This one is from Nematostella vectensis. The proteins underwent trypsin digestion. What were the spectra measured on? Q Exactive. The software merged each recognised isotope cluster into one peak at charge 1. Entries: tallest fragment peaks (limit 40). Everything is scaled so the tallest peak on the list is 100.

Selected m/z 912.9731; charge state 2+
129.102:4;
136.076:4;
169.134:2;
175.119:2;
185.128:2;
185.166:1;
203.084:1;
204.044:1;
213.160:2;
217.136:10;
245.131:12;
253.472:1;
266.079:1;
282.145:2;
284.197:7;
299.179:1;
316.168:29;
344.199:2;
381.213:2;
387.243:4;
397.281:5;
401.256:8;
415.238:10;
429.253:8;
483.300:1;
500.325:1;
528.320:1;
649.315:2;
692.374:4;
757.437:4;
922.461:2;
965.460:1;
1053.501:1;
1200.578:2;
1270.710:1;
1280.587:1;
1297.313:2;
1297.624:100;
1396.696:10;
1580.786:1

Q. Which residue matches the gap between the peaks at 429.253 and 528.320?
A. The separation is 99.067, consistent with valine (V) at residue mass 99.068.

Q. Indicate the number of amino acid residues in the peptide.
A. The peptide is 15 residues long.

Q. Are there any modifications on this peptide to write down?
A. No, none.

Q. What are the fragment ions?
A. 175.119 [y1], 692.374 [y5], 922.461 [y7], 1053.501 [y8], 1200.578 [y9], 1297.624 [y10], 649.315 [y10^2+], 1396.696 [y11], 245.131 [b2], 316.168 [b3], 429.253 [b4], 528.320 [b5], 1280.587 [y10-NH3], 217.136 [a2], 401.256 [a4], 500.325 [a5], 185.128 [internal AL], 185.166 [internal LV-CO], 203.084 [internal MA], 213.160 [internal LV], 284.197 [internal ALV], 344.199 [internal VPF], 415.238 [internal MALV]

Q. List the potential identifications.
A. LMALVPFMTEFQLER, high, 99%

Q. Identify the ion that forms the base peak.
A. m/z 1297.624 is due to y10, that is, the last 10 residues (PFMTEFQLER), charge 1+.